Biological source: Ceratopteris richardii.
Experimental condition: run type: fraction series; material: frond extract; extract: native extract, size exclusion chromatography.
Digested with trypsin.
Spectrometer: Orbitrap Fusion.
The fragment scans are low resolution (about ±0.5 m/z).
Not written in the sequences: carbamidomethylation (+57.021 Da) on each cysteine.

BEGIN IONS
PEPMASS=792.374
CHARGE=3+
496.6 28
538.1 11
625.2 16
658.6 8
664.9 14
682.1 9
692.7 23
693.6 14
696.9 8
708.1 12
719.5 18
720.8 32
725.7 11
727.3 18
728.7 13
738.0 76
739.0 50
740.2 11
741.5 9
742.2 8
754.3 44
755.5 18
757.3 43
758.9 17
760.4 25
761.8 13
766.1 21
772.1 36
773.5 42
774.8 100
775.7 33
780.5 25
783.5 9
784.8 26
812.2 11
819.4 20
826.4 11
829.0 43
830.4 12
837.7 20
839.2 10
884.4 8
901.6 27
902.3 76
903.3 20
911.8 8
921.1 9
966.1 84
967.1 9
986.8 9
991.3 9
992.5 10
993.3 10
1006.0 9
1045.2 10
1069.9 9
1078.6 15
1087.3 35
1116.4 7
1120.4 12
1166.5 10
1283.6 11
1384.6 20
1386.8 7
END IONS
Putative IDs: {"TTELQEQAPEKEPM[+15.9949]TQDQQK": "firm, 99%"}
Formula: C97H159N27O40S
Share of listed intensity explained: 32%
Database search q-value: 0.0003
Source protein: Uncharacterized protein (KP509_34G055000, A0A8T2QK62)
Protein's organism: Ceratopteris richardii
Neutral mass: 2374.100 Da
Residues the ladder does not order: E3-L4, P9-E10, P13-K20
Matched peaks: 991.3 -> y8; 1120.4 -> y9 +E; 625.2 -> y10++ +K; 738.0 -> y12++ +PE; 773.5 -> y13++ +A; 837.7 -> y14++ +Q; 902.3 -> y15++ +E; 966.1 -> y16++ +Q; 1087.3 -> y18++ +EL; 758.9 -> y19+++ +T; 830.4 -> b7; 1384.6 -> b12; 692.7 -> b12++; 884.4 -> b8-NH3